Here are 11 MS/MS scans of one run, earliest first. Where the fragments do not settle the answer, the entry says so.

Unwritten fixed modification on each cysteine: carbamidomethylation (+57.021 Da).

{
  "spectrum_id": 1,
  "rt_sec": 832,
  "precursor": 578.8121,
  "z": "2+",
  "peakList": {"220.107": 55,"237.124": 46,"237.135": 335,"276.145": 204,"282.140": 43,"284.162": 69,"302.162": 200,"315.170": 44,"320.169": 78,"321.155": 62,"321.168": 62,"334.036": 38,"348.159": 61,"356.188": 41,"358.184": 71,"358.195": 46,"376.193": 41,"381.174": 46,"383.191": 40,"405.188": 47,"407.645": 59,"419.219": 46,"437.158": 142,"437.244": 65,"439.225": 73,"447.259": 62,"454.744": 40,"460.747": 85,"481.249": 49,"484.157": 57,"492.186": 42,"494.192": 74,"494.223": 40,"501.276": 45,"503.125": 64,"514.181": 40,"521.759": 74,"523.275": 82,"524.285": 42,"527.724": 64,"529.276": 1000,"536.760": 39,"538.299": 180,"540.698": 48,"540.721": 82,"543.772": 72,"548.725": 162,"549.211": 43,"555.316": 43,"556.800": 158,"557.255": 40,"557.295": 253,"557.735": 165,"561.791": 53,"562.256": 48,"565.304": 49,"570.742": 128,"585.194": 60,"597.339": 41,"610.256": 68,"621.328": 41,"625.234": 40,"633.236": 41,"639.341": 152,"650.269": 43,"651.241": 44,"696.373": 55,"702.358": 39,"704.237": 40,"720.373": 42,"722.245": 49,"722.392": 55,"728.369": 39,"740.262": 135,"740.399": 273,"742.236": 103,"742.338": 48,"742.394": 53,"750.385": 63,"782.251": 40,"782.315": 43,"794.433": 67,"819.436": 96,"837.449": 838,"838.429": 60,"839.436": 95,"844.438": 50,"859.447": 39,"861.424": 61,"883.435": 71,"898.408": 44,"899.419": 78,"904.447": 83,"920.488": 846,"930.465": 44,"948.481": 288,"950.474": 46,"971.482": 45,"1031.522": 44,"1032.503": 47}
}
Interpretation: VHT(-h2o)PTTTVYR, probability 90%
Fragment matches: 529.276 y9 2+; 920.488 y8; 837.449 y7; 237.135 b2; 740.399 y6; 302.162 b3-H2O; 538.299 y4; 639.341 y5; 819.436 b8; 460.747 y8 2+; 320.169 b3; 437.244 y3; 321.155 y2-NH3; 722.392 y6-H2O; 419.219 y7 2+; 720.373 b7; 621.328 y5-H2O; 383.191 int(T(-h2o)PTT); 702.358 b7-H2O

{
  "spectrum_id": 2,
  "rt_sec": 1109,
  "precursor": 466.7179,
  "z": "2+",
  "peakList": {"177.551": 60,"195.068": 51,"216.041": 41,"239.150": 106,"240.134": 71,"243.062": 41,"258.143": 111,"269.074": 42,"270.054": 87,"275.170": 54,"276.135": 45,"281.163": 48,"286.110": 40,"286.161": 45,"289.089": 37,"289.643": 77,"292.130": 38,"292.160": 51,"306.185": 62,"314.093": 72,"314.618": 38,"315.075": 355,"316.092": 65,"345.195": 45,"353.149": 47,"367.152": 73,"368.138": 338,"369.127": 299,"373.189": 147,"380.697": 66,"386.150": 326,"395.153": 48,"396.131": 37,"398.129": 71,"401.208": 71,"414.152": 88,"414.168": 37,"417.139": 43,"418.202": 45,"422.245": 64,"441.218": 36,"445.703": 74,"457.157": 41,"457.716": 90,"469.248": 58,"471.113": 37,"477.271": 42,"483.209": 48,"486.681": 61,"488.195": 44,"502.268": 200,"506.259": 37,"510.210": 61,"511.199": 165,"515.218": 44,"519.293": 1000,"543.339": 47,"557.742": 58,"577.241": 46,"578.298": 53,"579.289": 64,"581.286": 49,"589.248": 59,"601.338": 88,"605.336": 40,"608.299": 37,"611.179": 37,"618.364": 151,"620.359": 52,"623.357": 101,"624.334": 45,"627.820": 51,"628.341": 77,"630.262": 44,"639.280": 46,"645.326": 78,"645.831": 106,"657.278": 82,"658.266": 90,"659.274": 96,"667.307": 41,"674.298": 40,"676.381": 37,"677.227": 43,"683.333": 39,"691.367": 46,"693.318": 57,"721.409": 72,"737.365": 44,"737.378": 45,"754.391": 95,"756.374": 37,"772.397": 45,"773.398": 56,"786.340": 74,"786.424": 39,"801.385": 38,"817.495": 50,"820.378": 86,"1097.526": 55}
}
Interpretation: CN(-nh3)GVPFQK, probability 45%
Fragment matches: 519.293 y4; 315.075 b3; 386.150 a4; 502.268 y4-NH3; 511.199 b5; 618.364 y5; 373.189 int(PFQ); 258.143 y2-NH3; 457.716 p-H2O 2+; 658.266 b6; 601.338 y5-NH3; 414.152 b4; 422.245 y3; 275.170 y2; 772.397 y7; 396.131 b4-H2O

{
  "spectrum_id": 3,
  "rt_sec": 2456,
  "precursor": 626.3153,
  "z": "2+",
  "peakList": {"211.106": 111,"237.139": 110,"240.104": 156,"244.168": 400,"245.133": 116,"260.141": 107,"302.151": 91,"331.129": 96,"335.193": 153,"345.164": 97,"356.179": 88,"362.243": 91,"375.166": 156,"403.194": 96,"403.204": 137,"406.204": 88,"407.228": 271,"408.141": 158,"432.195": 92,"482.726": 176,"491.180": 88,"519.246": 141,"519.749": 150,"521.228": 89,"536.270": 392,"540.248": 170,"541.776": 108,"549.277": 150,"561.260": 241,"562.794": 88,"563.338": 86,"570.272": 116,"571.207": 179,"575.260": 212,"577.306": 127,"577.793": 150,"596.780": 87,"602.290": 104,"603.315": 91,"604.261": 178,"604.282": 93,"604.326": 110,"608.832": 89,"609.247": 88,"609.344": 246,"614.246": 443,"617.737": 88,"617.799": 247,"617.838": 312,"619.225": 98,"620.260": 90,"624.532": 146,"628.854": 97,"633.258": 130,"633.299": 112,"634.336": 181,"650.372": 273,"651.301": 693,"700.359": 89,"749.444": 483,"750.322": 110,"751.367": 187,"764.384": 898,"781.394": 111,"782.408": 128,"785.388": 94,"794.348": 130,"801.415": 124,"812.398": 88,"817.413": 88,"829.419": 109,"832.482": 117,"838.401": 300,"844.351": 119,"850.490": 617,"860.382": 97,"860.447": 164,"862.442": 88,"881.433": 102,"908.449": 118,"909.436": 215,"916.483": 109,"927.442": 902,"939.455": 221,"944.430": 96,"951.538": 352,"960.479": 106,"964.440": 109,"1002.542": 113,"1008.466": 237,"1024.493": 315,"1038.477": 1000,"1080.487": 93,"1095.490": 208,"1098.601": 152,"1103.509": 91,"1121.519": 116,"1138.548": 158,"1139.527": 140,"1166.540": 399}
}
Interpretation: LT(-h2o)QYLDEYPK, probability 90%
Fragment matches: 1038.477 y8-NH3; 927.442 y7; 764.384 y6; 651.301 y5; 244.168 y2; 536.270 y4; 407.228 y3; 617.799 p-NH3 2+; 561.260 y9-NH3 2+; 1008.466 b8; 909.436 y7-H2O; 408.141 int(DEY); 1138.548 y9; 375.166 int(T(-h2o)QY); 519.749 y8-NH3 2+; 519.246 y4-NH3; 1121.519 y9-NH3; 633.299 y5-H2O; 521.228 int(YLDE)

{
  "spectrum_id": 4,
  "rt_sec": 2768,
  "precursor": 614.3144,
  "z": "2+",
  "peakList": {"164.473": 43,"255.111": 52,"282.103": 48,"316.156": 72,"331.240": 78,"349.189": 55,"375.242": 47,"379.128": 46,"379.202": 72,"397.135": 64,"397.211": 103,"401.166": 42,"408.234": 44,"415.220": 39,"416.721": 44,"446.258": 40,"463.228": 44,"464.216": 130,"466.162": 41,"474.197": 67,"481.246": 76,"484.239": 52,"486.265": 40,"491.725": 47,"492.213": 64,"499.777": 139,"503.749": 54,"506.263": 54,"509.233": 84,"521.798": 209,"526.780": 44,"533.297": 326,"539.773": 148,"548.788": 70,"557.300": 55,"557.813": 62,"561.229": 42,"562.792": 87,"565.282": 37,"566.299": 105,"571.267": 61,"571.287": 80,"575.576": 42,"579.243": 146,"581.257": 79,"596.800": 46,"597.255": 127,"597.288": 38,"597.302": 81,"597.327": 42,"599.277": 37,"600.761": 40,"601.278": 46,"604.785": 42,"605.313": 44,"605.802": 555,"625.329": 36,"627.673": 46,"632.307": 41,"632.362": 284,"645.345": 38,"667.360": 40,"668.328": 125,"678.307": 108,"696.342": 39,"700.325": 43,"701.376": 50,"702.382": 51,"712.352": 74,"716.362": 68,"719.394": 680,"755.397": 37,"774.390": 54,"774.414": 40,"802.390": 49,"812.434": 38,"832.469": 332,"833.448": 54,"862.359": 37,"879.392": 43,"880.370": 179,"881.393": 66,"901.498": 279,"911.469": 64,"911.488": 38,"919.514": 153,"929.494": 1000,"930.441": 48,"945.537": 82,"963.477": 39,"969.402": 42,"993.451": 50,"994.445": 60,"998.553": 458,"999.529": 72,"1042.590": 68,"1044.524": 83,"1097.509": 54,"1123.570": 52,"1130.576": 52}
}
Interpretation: DNPS(-h2o)LSVSDIAK, probability 85%
Fragment matches: 719.394 y7; 605.802 p-NH3 2+; 998.553 y10; 832.469 y8; 533.297 y5; 632.362 y6; 901.498 y9; 880.370 b9-NH3; 579.243 b6-NH3; 499.777 y10 2+; 678.307 b7-NH3; 509.233 b5; 331.240 y3; 492.213 b5-NH3; 701.376 y7-H2O; 993.451 b10-NH3; 379.128 b4-NH3; 605.313 p-H2O 2+; 408.234 y8-NH3 2+; 879.392 b9-H2O; 446.258 y4; 415.220 int(VSDI)

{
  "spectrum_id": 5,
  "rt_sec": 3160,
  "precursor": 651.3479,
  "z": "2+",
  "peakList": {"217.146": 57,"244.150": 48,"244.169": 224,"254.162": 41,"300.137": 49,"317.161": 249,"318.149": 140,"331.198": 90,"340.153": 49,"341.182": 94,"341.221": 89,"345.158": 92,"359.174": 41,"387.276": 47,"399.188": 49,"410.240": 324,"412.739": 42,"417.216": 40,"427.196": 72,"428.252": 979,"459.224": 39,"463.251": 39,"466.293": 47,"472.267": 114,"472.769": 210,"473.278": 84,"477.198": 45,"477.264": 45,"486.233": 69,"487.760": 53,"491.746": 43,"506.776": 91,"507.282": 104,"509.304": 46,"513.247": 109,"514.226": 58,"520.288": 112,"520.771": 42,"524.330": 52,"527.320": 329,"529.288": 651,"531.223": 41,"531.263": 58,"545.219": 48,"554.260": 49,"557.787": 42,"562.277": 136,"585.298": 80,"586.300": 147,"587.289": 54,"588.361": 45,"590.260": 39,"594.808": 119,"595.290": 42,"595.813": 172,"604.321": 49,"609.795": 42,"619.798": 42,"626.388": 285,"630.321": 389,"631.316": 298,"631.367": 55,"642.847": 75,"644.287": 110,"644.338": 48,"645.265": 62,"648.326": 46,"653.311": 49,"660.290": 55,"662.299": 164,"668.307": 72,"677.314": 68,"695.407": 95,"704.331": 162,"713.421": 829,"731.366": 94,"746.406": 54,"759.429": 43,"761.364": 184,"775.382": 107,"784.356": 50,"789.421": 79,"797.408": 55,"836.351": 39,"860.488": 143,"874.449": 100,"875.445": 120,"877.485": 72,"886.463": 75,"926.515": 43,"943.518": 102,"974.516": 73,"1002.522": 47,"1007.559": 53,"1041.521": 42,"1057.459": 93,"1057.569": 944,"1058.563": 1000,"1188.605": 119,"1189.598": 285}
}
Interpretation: IMNT(-h2o)FSVVPSPK, probability 90%
Fragment matches: 1058.563 y10 isotope; 428.252 y4; 1057.569 y10; 713.421 y7; 529.288 y10 2+; 527.320 y5; 410.240 y4-H2O; 626.388 y6; 244.169 y2; 586.300 y11-NH3 2+; 860.488 y8; 1188.605 y11; 594.808 y11 2+; 472.267 y9 2+; 520.288 y10-H2O 2+; 775.382 b7; 943.518 y9; 874.449 b8; 695.407 y7-H2O; 345.158 int(NT(-h2o)F); 331.198 y3; 509.304 y5-H2O; 520.771 y10-NH3 2+; 359.174 b3; 417.216 int(T(-h2o)FSV)

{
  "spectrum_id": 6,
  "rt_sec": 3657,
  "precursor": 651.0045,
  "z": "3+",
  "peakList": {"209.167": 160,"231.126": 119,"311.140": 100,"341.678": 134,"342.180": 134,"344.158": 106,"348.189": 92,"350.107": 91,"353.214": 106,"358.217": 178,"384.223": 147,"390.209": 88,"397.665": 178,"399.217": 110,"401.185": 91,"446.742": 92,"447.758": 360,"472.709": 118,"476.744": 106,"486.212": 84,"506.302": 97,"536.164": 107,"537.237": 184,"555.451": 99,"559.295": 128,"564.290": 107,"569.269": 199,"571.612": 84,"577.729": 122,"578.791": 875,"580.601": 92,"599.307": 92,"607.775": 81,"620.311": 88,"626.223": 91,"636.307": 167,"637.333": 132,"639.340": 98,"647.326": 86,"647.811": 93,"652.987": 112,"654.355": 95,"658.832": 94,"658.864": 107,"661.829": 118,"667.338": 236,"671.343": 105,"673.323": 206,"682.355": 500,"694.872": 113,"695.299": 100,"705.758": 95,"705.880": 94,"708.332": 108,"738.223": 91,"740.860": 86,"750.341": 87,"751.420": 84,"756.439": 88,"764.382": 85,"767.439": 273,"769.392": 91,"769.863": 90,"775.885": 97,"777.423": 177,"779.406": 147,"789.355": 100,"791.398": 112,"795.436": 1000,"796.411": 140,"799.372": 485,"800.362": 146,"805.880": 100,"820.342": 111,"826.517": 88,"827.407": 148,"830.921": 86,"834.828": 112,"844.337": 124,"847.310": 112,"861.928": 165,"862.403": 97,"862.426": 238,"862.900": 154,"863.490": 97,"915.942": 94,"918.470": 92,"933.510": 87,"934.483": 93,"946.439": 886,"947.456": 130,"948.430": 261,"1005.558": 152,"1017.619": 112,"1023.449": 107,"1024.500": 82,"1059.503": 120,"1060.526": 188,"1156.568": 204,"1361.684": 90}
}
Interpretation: KHTSDLLPIFYVCQ(deam)TK, probability 50% or KHTSDILPIFYVCQ(deam)TK, probability 50%
Fragment matches (best match): 795.436 b7; 946.439 y7; 578.791 y9 2+; 682.355 b6; 799.372 y6; 767.439 a7; 1156.568 y9; 569.269 b5; 537.237 y4; 777.423 b7-H2O; 636.307 y5; 1005.558 b9; 779.406 b13-NH3 2+; 341.678 b6 2+; 1059.503 y8; 654.355 a6; 446.742 b8 2+; 740.860 y12-NH3 2+

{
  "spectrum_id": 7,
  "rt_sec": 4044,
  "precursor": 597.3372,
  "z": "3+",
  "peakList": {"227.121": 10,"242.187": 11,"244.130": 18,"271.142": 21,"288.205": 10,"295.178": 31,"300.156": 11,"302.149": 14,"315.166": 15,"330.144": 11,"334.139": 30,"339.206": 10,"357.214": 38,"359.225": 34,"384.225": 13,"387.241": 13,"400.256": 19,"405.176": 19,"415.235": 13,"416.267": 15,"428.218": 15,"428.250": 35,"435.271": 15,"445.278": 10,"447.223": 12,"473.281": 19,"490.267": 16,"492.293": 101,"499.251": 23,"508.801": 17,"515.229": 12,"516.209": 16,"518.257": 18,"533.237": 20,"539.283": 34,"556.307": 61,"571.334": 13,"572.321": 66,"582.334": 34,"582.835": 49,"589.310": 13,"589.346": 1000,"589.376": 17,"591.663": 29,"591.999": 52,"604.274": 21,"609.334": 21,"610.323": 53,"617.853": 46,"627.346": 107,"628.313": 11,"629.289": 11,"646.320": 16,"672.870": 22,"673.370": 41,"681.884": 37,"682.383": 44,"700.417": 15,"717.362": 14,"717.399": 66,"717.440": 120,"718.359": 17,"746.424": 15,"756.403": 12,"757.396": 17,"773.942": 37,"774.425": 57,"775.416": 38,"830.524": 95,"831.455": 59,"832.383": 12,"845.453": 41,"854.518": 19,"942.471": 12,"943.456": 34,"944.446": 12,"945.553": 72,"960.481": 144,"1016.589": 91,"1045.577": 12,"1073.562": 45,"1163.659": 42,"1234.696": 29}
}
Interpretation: KDIAQAFADLKPGFVR(me), probability 85%
Fragment matches: 589.346 y5; 960.481 b9; 717.440 y6; 627.346 b6; 492.293 y4; 830.524 y7; 1016.589 y9; 945.553 y8; 717.399 y13 2+; 572.321 y5-NH3; 556.307 b5; 831.455 y15 2+; 774.425 b7; 610.323 b6-NH3; 591.999 p-NH3 3+ isotope; 617.853 y11 2+; 1073.562 b10; 682.383 y12 2+ isotope; 1163.659 y10; 673.370 y12-NH3 2+; 845.453 b8; 357.214 b3; 773.942 y14 2+; 681.884 y12 2+; 428.250 b4; 359.225 y6 2+; 943.456 b9-NH3; 582.334 y10 2+; 539.283 b5-NH3; 295.178 y5 2+; 334.139 int(FAD); 591.663 p-NH3 3+; 1234.696 y11; 672.870 y12-H2O 2+; 609.334 b6-H2O; 271.142 int(AQA); 405.176 int(AFAD); 400.256 a4; 473.281 y8 2+; 244.130 b2; 757.396 b7-NH3; 508.801 y9 2+; 700.417 y6-NH3; 428.218 int(DIAQ); 435.271 y3; 746.424 a7; 302.149 int(PGF); 384.225 int(IAQA); 447.223 int(FADL); 756.403 b7-H2O; 942.471 b9-H2O; 242.187 int(LK); 300.156 int(DIA); 288.205 y2; 339.206 b3-H2O

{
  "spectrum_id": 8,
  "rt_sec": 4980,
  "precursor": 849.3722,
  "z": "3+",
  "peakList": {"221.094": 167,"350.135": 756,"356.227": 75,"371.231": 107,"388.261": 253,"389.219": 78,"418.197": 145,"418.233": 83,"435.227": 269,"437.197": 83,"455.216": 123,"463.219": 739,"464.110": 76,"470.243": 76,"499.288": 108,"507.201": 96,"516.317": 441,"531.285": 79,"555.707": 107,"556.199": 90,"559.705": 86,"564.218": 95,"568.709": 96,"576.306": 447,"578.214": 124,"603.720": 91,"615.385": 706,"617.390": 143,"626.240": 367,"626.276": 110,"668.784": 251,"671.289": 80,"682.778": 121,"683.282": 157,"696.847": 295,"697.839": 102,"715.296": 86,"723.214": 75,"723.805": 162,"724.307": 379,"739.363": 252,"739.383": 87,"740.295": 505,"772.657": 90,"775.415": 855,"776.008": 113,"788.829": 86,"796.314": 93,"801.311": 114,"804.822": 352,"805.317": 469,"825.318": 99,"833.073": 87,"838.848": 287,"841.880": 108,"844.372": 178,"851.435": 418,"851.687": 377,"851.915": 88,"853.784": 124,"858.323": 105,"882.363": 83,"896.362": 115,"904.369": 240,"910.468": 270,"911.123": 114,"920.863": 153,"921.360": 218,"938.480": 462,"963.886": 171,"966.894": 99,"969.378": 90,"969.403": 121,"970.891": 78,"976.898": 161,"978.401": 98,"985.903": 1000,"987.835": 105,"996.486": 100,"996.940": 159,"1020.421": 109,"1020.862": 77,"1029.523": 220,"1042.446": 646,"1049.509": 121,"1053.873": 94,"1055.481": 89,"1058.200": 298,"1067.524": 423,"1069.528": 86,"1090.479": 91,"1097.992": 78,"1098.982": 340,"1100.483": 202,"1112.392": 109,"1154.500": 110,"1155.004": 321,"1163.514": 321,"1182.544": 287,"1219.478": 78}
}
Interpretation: GYEIIYM(ox)TEPIDEYCVQQLK with a calcium ion in place of two protons (+37.947 Da) (unlocalised), probability 90%
Fragment matches: 985.903 y15 2+; 775.415 y6; 350.135 b3; 463.219 b4; 615.385 y5; 1042.446 y16 2+; 938.480 y7; 576.306 b5; 516.317 y4; 1067.524 y8; 1098.982 y17 2+; 1155.004 y18-NH3 2+; 1163.514 y18 2+; 696.847 y11 2+; 1182.544 y9; 435.227 a4; 388.261 y3; 739.363 b6; 904.369 y14 2+; 221.094 b2; 976.898 y15-H2O 2+; 455.216 int(PIDE); 1049.509 y8-H2O; 1154.500 y18-H2O 2+; 499.288 y4-NH3; 371.231 y3-NH3; 1090.479 y17-NH3 2+

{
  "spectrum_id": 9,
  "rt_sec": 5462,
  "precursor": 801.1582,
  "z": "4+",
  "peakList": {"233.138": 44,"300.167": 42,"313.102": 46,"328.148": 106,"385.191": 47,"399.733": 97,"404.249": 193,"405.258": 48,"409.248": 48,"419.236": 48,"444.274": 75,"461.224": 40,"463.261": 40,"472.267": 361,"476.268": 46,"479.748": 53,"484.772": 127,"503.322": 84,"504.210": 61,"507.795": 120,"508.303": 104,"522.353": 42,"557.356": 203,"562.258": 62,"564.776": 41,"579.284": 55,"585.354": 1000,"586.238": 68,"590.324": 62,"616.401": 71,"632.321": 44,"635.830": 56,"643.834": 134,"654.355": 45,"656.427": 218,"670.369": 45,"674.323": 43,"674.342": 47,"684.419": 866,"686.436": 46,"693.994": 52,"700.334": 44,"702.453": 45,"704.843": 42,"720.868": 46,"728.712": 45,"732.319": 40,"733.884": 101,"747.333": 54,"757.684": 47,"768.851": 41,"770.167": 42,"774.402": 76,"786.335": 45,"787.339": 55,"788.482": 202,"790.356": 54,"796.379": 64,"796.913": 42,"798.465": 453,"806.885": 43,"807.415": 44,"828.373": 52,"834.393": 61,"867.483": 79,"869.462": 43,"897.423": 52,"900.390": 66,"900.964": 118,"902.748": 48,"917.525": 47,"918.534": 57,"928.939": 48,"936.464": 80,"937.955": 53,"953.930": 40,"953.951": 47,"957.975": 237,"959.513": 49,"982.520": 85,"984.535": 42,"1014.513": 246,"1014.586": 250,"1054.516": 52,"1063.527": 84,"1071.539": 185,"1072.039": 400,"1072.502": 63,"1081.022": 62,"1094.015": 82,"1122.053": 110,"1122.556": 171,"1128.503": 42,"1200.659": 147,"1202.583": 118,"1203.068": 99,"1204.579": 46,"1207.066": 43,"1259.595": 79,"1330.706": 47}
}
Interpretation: RFPALVNCTNIDWFHEWPETALVSVAK at M+1, probability 99%
Fragment matches: 585.354 b5; 684.419 b6; 798.465 b7; 1072.039 y18 2+ isotope; 472.267 b4; 1014.586 y10; 1014.513 y17 2+; 957.975 y16 2+; 656.427 a6; 557.356 a5; 788.482 y8; 404.249 y4; 1071.539 y18 2+; 1122.556 y19 2+ isotope; 1200.659 y11; 643.834 b11 2+; 507.795 y10 2+; 1122.053 y19 2+; 328.148 int(PET); 733.884 y13 2+; 399.733 b7 2+; 503.322 y5; 1094.015 b17 2+; 936.464 b15 2+; 444.274 a4; 616.401 y6; 586.238 int(DWFH); 918.534 y9 isotope; 479.748 b8 2+; 917.525 y9; 807.415 y14 2+; 1207.066 b19 2+

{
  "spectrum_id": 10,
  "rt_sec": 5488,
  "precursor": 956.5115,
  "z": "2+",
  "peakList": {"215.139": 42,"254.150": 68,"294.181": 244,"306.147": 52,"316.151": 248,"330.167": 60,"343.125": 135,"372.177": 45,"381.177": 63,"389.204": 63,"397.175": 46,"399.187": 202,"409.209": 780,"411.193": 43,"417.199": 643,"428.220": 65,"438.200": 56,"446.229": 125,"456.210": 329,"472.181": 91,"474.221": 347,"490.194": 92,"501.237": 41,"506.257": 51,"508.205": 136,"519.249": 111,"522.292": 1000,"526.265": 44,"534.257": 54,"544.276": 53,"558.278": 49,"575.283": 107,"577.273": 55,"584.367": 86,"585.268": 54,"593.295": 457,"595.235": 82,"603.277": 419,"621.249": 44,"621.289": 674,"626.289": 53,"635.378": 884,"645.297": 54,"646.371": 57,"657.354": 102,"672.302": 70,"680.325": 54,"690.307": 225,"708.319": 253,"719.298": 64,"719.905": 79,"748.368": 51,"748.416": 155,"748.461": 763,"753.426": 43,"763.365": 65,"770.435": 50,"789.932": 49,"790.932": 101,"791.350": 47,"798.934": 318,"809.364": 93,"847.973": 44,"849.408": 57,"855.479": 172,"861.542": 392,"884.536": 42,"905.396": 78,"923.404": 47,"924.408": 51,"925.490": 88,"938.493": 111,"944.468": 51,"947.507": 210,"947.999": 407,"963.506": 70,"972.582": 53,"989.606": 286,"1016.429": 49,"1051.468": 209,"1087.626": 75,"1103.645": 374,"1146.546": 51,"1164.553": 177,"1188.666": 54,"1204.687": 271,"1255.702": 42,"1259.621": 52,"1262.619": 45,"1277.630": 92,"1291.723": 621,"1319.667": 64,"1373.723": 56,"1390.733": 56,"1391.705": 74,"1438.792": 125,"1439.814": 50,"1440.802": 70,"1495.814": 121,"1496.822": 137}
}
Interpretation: unassigned

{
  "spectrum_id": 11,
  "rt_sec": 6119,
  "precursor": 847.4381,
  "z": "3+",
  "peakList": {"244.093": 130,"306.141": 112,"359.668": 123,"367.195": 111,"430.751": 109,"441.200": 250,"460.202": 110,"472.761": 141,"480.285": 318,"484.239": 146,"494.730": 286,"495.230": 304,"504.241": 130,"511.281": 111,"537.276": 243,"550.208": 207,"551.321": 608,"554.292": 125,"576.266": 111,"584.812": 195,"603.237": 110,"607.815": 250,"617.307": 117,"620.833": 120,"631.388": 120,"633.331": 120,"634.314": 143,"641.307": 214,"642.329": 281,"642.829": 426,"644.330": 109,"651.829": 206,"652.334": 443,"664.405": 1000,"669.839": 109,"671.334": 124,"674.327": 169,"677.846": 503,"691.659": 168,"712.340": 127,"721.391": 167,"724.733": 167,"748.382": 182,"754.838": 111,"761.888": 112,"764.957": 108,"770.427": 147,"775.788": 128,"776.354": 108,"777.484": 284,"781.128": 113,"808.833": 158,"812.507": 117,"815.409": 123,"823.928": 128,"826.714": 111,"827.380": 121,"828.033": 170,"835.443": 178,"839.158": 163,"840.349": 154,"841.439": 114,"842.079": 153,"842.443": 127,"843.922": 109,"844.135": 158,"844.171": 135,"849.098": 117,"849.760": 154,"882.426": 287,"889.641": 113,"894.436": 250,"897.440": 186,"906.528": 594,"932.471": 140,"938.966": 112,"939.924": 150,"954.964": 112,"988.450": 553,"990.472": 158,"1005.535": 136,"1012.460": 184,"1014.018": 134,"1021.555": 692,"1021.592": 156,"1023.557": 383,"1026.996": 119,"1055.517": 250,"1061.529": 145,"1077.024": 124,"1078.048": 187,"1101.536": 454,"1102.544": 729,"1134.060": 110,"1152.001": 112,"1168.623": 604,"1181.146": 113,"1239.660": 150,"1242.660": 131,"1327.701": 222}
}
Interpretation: unassigned

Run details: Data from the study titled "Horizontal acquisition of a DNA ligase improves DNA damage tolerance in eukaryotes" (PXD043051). Taxonomy: Adineta vaga. Experimental condition: material: whole animal soluble protein extract. Proteins were proteolysed with trypsin. Recorded on timsTOF Pro.